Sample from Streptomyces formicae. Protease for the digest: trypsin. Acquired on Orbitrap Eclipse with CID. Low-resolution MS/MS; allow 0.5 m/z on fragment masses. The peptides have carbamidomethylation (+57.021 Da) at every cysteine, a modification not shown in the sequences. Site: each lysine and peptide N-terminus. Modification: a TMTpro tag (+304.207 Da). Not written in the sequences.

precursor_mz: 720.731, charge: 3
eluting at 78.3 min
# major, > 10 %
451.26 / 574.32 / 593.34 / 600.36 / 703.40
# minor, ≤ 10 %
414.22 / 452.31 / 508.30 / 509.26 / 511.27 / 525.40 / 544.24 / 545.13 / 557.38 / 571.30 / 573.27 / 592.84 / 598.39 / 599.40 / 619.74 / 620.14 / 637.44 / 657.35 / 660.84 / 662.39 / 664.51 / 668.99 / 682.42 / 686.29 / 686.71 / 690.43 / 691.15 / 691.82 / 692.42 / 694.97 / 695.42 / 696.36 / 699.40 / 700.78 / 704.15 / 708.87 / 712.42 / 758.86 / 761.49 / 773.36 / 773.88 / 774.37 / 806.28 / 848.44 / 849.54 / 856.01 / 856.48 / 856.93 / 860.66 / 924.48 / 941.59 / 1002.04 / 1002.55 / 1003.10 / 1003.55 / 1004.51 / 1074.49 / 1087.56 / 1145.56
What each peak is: 451.26: y_1; 598.39: y_2; 761.49: y_3; 848.44: y_4; 699.40: b_3; 1087.56: b_6; 773.36: b_11-NH3++ or b_11-H2O++; 452.31: y_1 13C
Plausible peptides:
#1 HQEQLFGPASYFK: fairly high
Molecular formula: C89[13C]14H152N20[15N]4O26
Calculated monoisotopic mass: 2159.1661 Da
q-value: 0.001
From protein: Alpha-N-acetylglucosaminidase (KY5_2214, A0A291Q6K1)
Location: 306-318
Protein's organism: Streptomyces formicae
Stretches of unproven order: H1-E3, Q4-F6, G7-A9